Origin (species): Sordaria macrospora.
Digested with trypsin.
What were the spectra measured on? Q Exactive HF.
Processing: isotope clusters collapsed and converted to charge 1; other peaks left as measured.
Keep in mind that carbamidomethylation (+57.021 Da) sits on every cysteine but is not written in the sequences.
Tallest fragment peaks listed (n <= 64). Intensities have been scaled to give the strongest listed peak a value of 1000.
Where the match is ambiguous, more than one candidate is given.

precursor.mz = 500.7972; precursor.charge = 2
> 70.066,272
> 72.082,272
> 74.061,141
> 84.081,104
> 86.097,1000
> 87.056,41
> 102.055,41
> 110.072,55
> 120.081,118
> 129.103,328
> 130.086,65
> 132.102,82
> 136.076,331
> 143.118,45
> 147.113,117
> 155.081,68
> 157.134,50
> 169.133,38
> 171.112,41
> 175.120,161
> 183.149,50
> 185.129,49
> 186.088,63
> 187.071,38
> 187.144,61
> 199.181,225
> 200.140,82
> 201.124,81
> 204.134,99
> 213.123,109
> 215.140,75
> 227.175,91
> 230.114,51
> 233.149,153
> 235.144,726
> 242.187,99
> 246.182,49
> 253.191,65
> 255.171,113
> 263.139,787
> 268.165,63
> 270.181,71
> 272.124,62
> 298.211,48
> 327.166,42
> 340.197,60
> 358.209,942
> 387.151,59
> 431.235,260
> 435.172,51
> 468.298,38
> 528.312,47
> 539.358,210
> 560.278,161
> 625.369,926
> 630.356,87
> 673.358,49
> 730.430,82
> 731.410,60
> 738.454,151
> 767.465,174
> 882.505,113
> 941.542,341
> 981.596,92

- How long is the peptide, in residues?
  Residue count: 10.

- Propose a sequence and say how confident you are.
  VYLPGIPGGK
Probability: 99%

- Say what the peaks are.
  m/z 147.113: y1 +K
m/z 204.134: y2 +G
m/z 358.209: y4 +PG
m/z 528.312: y6 +GI
m/z 625.369: y7 +P
m/z 738.454: y8 +L
m/z 263.139: b2 +VY
m/z 129.103: y1-H2O
m/z 130.086: y1-NH3
m/z 340.197: y4-H2O
m/z 235.144: a2
m/z 143.118: int. GI-CO
m/z 155.081: int. PG
m/z 171.112: int. GI
m/z 268.165: int. LPG
m/z 70.066: Imm-P
m/z 72.082: Imm-V
m/z 84.081: Imm-K-NH3
m/z 86.097: Imm-L/I
m/z 136.076: Imm-Y

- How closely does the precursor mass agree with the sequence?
  Expected m/z 500.7949; deviation +4.5 ppm.

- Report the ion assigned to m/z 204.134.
  The annotation at m/z 204.134 is y2, which stands for the last 2 residues (GK), charge 1+.

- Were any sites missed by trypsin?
  No site was missed.

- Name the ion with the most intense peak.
  The signal at m/z 86.097 is annotated Imm-L/I: the immonium ion of leucine or isoleucine.